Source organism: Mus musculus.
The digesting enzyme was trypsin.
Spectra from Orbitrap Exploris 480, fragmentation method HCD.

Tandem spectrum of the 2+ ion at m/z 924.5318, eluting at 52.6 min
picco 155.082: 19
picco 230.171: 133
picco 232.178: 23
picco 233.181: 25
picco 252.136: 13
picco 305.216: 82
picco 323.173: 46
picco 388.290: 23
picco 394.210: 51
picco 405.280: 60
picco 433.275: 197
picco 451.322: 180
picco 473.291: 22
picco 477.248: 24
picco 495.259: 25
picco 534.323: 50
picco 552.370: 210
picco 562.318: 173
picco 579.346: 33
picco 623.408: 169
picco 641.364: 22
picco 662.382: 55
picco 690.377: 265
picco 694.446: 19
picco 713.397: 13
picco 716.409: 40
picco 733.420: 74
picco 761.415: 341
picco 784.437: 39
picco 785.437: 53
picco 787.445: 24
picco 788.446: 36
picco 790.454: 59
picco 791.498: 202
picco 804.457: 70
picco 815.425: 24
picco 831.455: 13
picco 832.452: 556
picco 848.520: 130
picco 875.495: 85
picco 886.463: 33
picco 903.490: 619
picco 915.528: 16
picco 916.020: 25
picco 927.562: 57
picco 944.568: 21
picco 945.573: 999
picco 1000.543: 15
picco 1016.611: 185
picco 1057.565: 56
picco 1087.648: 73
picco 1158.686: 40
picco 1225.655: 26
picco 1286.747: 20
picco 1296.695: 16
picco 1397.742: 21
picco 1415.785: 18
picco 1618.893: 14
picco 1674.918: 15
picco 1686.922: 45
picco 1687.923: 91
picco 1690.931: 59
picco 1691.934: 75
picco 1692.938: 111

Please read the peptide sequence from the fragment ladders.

The 2+ precursor ion, m/z 924.5318, has neutral mass 1847.049 Da.

y ladder, read from the C-terminal end, beginning with water plus a proton (19.018):
y1 451.322: +432.304 = K(+304.21)
y2 552.370: +101.048 = T
y3 623.408: +71.038 = A
y4 694.446: +71.038 = A
y5 791.498: +97.052 = P
y6 848.520: +57.022 = G
y7 945.573: +97.053 = P
y8 1016.611: +71.038 = A
y9 1087.648: +71.037 = A
y10 1158.686: +71.038 = A
y11 1286.747: +128.061 = Q
y12 1415.785: +129.038 = E
The whole peptide (MH+) lies 432.27 above the last y ion, matching Q with the terminal +304.21

Reading the b ions from the N-terminus, with a proton (1.007) as the start:
b1 433.275: +432.268 = Q with the terminal +304.21
b2 562.318: +129.043 = E
b3 690.377: +128.059 = Q
b4 761.415: +71.038 = A
b5 832.452: +71.037 = A
b6 903.490: +71.038 = A
b7 1000.543: +97.053 = P
b8 1057.565: +57.022 = G
b10 1225.655: +168.090 = possibly A + P (order not shown)
b11 1296.695: +71.040 = A
b12 1397.742: +101.047 = T
Subtract the last b ion from the whole peptide (MH+, less water): 432.30 = K(+304.21)

The matched sequence, (tmtpro)-QEQAAAPGPAATK(tmtpro), has a theoretical mass of 1847.040 Da.

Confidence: 99%
What each peak is: [(451.322, "y1"), (552.370, "y2"), (623.408, "y3"), (694.446, "y4"), (791.498, "y5"), (848.520, "y6"), (945.573, "y7"), (473.291, "y7 2+"), (1016.611, "y8"), (1087.648, "y9"), (1158.686, "y10"), (1286.747, "y11"), (1415.785, "y12"), (433.275, "b1"), (562.318, "b2"), (690.377, "b3"), (761.415, "b4"), (832.452, "b5"), (903.490, "b6"), (1000.543, "b7"), (1057.565, "b8"), (1225.655, "b10"), (1296.695, "b11"), (1397.742, "b12"), (927.562, "y7-H2O"), (815.425, "b5-NH3"), (886.463, "b6-NH3"), (405.280, "a1"), (534.323, "a2"), (662.382, "a3"), (733.420, "a4"), (804.457, "a5"), (875.495, "a6"), (915.528, "parent-H2O 2+"), (916.020, "parent-NH3 2+"), (155.082, "int PG"), (252.136, "int PGP"), (323.173, "int APGP"), (394.210, "int PGPAA"), (495.259, "int PGPAAT"), (305.216, "cleaved tag")]